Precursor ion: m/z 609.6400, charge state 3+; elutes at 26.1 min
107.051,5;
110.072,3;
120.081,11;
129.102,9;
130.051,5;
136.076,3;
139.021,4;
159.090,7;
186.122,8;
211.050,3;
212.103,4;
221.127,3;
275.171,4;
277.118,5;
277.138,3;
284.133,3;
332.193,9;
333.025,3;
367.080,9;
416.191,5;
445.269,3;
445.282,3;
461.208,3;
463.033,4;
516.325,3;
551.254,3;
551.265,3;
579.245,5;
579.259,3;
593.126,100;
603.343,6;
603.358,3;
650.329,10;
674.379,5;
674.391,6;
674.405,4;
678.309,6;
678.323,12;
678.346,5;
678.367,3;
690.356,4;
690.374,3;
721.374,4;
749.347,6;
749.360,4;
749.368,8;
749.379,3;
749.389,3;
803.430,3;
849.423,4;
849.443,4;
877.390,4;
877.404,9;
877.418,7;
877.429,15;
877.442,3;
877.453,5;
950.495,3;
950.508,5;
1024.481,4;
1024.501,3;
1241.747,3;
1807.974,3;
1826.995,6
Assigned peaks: 275.171: y_2; 332.193: y_3; 445.282: y_4; 516.325: y_5; 603.343: y_6; 674.379: y_7; 803.430: y_8; 950.495: y_9; 416.191: b_4; 579.259: b_5; 678.323: b_6; 749.360: b_7; 877.418: b_8; 1024.481: b_9; 130.051: y_1-NH3; 284.133: b_3-NH3; 551.254: a_5; 650.329: a_6; 721.374: a_7; 849.423: a_8; 120.081: imm(F); 136.076: imm(Y)
ID: SGRDYVAQFEASALGKQ [0.99]
Formula: C79H123N23O27 | Precursor mass error: +1.3 ppm | Share of listed intensity explained: 28% | Bond coverage: 12 of 16 | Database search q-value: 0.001

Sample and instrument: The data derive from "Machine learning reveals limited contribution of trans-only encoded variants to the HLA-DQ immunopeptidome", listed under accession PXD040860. The material is from Homo sapiens. Experimental condition: run type: fraction series; strain: IHW09100; material: HLA-homozygous B lymphoblastoid cells; medium: RPMI with 15% fetal bovine serum and sodium pyruvate; extract: HLA-DQ-bound peptides (SPVL3 antibody affinity eluate); fraction: RP-HPLC fraction 22. The peptides were measured without protease digestion. Measurements were performed with TripleTOF 5600 as the instrument.